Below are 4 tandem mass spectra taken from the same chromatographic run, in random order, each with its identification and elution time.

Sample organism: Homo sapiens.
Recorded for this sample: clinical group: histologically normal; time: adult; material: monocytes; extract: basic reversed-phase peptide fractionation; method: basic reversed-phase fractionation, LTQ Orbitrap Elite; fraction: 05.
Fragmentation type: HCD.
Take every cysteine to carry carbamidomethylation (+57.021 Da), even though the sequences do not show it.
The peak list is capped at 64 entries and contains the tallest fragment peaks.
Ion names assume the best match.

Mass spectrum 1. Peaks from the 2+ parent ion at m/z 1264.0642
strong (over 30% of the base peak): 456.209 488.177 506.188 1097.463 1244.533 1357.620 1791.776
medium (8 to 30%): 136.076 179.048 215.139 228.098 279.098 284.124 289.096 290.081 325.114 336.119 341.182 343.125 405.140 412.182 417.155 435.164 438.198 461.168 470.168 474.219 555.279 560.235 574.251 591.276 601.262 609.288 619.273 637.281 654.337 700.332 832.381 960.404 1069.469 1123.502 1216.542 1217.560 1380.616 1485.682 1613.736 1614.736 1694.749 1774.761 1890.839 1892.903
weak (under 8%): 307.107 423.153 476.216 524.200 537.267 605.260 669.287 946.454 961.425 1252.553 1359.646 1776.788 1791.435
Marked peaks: 179.048 y(1), 307.107 y(2), 435.164 y(3), 832.381 y(6), 1123.502 y(8), 1252.553 y(9), 1380.616 y(11), 1694.749 y(14), 1791.776 y(15), 1890.839 y(16), 279.098 b(2), 336.119 b(3), 423.153 b(4), 524.200 b(5), 637.281 b(6), 289.096 y(2)-H2O, 290.081 y(2)-NH3, 417.155 y(3)-H2O, 1774.761 y(15)-NH3, 405.140 b(4)-H2O, 506.188 b(5)-H2O, 619.273 b(6)-H2O, 609.288 a(6), 284.124 int PGE, 412.182 int PGEQ, 136.076 immonium Y
Call: YDGSTIVPGEQGAEYQHFIQQC (firm)
Recorded at 51.5 min

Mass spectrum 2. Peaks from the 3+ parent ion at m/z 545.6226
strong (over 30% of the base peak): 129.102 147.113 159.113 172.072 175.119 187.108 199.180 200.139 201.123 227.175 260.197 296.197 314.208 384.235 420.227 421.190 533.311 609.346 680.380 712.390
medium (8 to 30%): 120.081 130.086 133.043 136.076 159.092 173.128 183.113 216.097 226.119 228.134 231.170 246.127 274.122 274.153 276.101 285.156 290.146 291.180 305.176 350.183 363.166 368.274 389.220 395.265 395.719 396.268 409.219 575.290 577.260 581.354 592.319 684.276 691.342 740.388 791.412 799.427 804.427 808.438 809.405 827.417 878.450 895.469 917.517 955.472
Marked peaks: 147.113 y(1), 260.197 y(2), 420.227 y(3), 533.311 y(4), 680.380 y(5), 808.438 y(6), 895.469 y(7), 228.134 b(2), 384.235 b(3), 609.346 b(5), 305.176 b(5)++, 740.388 b(6), 827.417 b(7), 955.472 b(8), 129.102 y(1)-H2O, 130.086 y(1)-NH3, 791.412 y(6)-NH3, 878.450 y(7)-NH3, 592.319 b(5)-NH3, 809.405 b(7)-H2O, 200.139 a(2), 581.354 a(5), 712.390 a(6), 799.427 a(7), 363.166 int SQF, 389.220 int QFL, 421.190 int FLC, 120.081 immonium F, 133.043 immonium C(cam)
Call: NLRPQMSQFLCLK (firm)
Recorded at 49.0 min

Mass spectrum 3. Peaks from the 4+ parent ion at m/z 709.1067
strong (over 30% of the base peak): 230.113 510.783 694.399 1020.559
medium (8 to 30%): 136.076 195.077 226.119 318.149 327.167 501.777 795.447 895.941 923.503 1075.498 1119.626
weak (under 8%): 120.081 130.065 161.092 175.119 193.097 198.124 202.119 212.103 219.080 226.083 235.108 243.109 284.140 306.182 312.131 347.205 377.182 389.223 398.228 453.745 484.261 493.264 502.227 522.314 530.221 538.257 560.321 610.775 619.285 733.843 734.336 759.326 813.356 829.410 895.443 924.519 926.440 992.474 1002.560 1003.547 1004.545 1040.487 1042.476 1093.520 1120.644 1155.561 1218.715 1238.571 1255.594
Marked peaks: 175.119 y(1), 347.205 y(3), 484.261 y(4), 694.399 y(6), 795.447 y(7), 398.228 y(7)++, 923.503 y(8), 1020.559 y(9), 510.783 y(9)++, 1119.626 y(10), 560.321 y(10)++, 230.113 b(2), 377.182 b(3), 759.326 b(6), 389.223 y(7)-H2O++, 453.745 y(8)-NH3++, 501.777 y(9)-H2O++, 212.103 b(2)-H2O, 202.119 a(2), 198.124 int PQ-CO, 219.080 int SM, 226.119 int PQ, 243.109 int NQ, 284.140 int PW, 318.149 int SMV, 327.167 int PQT, 530.221 int FMNH, 120.081 immonium F
Call: TQFMNHPWINQSMVVPQTPLHTAR (firm)
Recorded at 50.8 min

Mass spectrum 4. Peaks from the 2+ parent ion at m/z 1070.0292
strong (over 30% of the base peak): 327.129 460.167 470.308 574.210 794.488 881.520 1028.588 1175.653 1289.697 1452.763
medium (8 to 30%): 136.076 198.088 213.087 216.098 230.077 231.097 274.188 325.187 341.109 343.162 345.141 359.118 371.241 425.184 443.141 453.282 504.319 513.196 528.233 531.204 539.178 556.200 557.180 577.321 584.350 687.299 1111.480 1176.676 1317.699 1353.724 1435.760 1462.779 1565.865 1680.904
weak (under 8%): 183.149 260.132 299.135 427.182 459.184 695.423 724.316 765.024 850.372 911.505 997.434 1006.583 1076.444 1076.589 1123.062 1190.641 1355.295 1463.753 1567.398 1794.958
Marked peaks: 274.188 y(2), 470.308 y(4), 584.350 y(5), 794.488 y(7), 881.520 y(8), 1028.588 y(9), 1175.653 y(10), 1289.697 y(11), 1452.763 y(12), 1565.865 y(13), 216.098 b(2), 345.141 b(3), 459.184 b(4), 574.210 b(5), 687.299 b(6), 1111.480 b(9), 453.282 y(4)-NH3, 198.088 b(2)-H2O, 327.129 b(3)-H2O, 556.200 b(5)-H2O, 557.180 b(5)-NH3, 213.087 int TE-H2O, 230.077 int ND, 231.097 int TE, 325.187 int PLN, 341.109 int END-H2O, 343.162 int NDI, 359.118 int END, 425.184 int YNF, 460.167 int TEND, 136.076 immonium Y
Call: (+43.01)-ATENDIYNFFSPLNPVRV (firm)
Recorded at 82.1 min